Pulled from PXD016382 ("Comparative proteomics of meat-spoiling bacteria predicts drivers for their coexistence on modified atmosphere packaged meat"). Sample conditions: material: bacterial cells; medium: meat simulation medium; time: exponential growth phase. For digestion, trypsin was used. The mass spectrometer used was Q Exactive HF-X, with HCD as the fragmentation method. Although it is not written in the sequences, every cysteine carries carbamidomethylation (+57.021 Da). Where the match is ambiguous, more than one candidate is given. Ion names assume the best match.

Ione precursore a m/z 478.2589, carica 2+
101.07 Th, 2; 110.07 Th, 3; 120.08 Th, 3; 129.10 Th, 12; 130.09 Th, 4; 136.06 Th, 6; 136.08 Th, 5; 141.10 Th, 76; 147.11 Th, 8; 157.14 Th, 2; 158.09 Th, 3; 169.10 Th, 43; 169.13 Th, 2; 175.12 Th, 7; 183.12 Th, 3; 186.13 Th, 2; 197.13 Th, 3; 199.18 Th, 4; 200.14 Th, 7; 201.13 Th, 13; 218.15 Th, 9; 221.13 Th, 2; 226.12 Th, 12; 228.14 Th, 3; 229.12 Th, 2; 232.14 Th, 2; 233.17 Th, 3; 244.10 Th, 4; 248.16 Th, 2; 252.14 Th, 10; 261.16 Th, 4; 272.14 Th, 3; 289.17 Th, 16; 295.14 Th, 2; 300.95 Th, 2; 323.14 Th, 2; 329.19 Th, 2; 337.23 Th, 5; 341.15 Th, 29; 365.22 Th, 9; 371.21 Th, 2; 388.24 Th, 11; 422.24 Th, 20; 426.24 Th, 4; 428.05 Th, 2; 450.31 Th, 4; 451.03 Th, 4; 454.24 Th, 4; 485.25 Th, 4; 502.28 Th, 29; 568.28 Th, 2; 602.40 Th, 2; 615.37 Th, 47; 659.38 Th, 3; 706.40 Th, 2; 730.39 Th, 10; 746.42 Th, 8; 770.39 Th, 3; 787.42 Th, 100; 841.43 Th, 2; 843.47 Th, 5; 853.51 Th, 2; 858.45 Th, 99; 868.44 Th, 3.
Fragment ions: 787.42 [y8] | 858.45 [y9] | 141.10 [a2] | 615.37 [y6] | 169.10 [b2] | 502.28 [y5] | 341.15 [b4] | 289.17 [y3] | 201.13 [internal-DI-CO] | 226.12 [b3] | 388.24 [y4] | 730.39 [y7] | 200.14 [internal-IN-CO] | 175.12 [y1] | 485.25 [y5-NH3] | 426.24 [a5] | 244.10 [internal-AGD] | 454.24 [b5] | 158.09 [y1-NH3] | 272.14 [y3-NH3] | 770.39 [y8-NH3] | 228.14 [internal-IN] | 371.21 [y4-NH3] | 841.43 [y9-NH3] | 568.28 [b6] | 232.14 [y2] | 323.14 [b4-H2O] | 229.12 [internal-DI]
Best hit: PAGDINVGGR (secure)
Monoisotopic mass: 954.4883 Da | Precursor error: +15.6 ppm | Intensity explained: 77% | Precursor neutral mass: 954.503 Da | Stretches of unproven order: none